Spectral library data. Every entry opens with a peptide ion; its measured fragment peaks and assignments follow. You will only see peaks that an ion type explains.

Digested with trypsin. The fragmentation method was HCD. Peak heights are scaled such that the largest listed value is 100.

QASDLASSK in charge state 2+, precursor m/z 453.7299
84.0802 / 17 "immonium K-NH3"
86.0960 / 20 "immonium L/I"
101.0704 / 9 "a1"
129.1017 / 39 "y1-H2O"
130.0857 / 16 "y1-NH3"
147.1121 / 39 "y1"
172.1072 / 15 "a2"
182.0918 / 14 "b2-H2O"
183.0758 / 18 "b2-NH3"
200.1025 / 12 "b2"
203.0660 / 11 "int. SD"
216.1343 / 9 "y2-H2O"
234.1444 / 29 "y2"
321.1761 / 46 "y3"
384.1512 / 19 "b4-H2O"
385.1353 / 28 "b4-NH3"
392.2131 / 51 "y4"
444.7244 / 100 "precursor-H2O^2"
497.2311 / 9 "b5-H2O"
505.2972 / 38 "y5"
568.2714 / 9 "b6-H2O"
620.3210 / 20 "y6"
707.3554 / 49 "y7"
778.3945 / 10 "y8"
Est. probability: 99%

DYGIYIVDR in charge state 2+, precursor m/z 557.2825
86.0954 / 52 "immonium L/I"
136.0753 / 46 "immonium Y"
175.1184 / 33 "y1"
251.1015 / 92 "a2"
279.0974 / 30 "b2"
336.1184 / 53 "b3"
389.2137 / 13 "y3"
502.2987 / 22 "y4"
665.3579 / 100 "y5"
778.4387 / 12 "y6"
835.4722 / 96 "y7"
Est. probability: 99%